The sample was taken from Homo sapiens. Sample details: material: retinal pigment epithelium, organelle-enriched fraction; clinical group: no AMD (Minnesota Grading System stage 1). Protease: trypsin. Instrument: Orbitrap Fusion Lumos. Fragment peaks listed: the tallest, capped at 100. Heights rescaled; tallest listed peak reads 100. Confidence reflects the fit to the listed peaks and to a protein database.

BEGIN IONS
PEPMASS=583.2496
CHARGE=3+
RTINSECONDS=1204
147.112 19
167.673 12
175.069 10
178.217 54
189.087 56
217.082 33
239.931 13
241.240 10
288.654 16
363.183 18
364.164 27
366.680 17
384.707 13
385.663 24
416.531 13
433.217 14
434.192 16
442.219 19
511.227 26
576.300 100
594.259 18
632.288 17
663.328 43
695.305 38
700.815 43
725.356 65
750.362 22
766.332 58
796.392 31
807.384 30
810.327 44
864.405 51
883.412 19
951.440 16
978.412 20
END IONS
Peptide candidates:
1) SEMHREPADTTEGC(+57.02)K: 0.99
PTMs: carbamidomethylation on C14
Error: -1.8 ppm
Explained intensity: 43%
Cleavages seen: 10 of 14
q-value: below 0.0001
From protein: Capping protein-inhibiting regulator of actin dynamics (CRACD, Q6ZU35)
Location: 776-790
Annotation: 147.11 -> y1; 189.09 -> a2; 217.08 -> b2; 364.16 -> y3; 385.66 -> b6^2; 434.19 -> b7^2; 511.23 -> y13^3; 594.26 -> y5; 632.29 -> y11^2; 695.31 -> y6; 700.82 -> y12^2; 766.33 -> y13^2; 810.33 -> y7; 978.41 -> y9